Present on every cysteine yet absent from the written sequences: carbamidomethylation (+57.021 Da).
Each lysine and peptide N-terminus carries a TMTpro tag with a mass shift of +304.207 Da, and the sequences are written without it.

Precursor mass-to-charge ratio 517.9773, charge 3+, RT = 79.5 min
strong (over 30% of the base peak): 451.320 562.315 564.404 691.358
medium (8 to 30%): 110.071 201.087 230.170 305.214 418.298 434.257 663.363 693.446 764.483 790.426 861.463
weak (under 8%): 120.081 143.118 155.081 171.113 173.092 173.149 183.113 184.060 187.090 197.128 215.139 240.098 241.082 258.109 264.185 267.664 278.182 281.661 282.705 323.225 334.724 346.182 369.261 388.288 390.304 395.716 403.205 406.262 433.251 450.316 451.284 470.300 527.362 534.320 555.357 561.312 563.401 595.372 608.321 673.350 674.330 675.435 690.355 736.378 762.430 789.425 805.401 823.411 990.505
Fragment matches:
* 451.320 = y1
* 595.372 = y3
* 418.298 = b1
* 555.357 = b2
* 278.182 = b2²⁺
* 334.724 = b3²⁺
* 390.304 = a1
* 527.362 = a2
* 110.071 = H immonium
* 305.214 = cleaved tag
Proposed peptide: LHLMASSGK 98%
Modified residues: only the fixed ones; Chemical formula: C56[13C]14H120N14[15N]4O18S; Monoisotopic mass: 1550.9100 Da; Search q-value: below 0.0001; From protein: Intermembrane lipid transfer protein VPS13C (VPS13C, Q709C8); Residues: 1974-1982; Taxon: Homo sapiens; Order taken from the database: M4-S6, S7-G8
Probable second peptide in the scan: EQEVAELK, charge 3, m/z 518.64; its peaks: b2 562.315, y2 564.404, b3 691.358, y3 693.446, y4 764.483, b4 790.426, b5 861.463, b6 990.505

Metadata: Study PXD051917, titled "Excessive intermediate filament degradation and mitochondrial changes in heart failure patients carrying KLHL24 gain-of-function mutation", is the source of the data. This one is from Homo sapiens. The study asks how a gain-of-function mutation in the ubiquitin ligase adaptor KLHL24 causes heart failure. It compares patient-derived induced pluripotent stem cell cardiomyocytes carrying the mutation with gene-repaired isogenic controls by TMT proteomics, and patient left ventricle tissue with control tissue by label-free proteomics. Proteins were cut into peptides with trypsin. Acquisition details: instrument Orbitrap Exploris 480, fragmentation HCD.